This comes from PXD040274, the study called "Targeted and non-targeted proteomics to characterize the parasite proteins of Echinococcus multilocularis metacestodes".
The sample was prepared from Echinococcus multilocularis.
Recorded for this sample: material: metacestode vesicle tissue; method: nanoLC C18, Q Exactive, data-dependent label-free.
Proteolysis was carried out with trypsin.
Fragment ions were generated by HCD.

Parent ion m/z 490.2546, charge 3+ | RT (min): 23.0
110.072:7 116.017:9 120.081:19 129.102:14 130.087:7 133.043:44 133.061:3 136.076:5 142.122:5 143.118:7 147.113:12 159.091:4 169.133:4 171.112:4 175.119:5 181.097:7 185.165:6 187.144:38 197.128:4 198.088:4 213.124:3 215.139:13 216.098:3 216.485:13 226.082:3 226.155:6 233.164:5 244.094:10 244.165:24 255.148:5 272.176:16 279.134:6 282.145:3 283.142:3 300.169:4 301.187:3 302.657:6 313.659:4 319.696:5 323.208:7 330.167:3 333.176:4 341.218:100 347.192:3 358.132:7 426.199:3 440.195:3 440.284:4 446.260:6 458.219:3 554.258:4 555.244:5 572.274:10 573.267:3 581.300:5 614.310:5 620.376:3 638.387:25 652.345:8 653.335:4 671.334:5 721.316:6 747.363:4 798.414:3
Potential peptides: {"TLDQNVC[+57.0215]PTVPPK": "99%"}
PTMs: carbamidomethylation on C7 | Formula: C63H105N17O21S | Calculated mass: 1467.7392 Da | Precursor mass error: +1.9 ppm | Measured neutral mass: 1467.742 Da
Fragment assignments: 341.218 y3 | 133.043 immonium C(cam) | 187.144 a2 | 638.387 y6 | 244.165 y2 | 129.102 y1-H2O | 215.139 b2 | 147.113 y1 | 244.094 DQ internal | 572.274 b5 | 130.087 y1-NH3 | 358.132 DQN internal | 323.208 y3-H2O | 226.155 y2-H2O | 671.334 b6 | 555.244 b5-NH3 | 319.696 y6++ | 653.335 b6-H2O | 554.258 b5-H2O | 440.284 y4 | 171.112 y3++ | 197.128 b2-H2O | 458.219 b4 | 330.167 b3 | 620.376 y6-H2O | 216.098 DQ-CO internal | 798.414 y7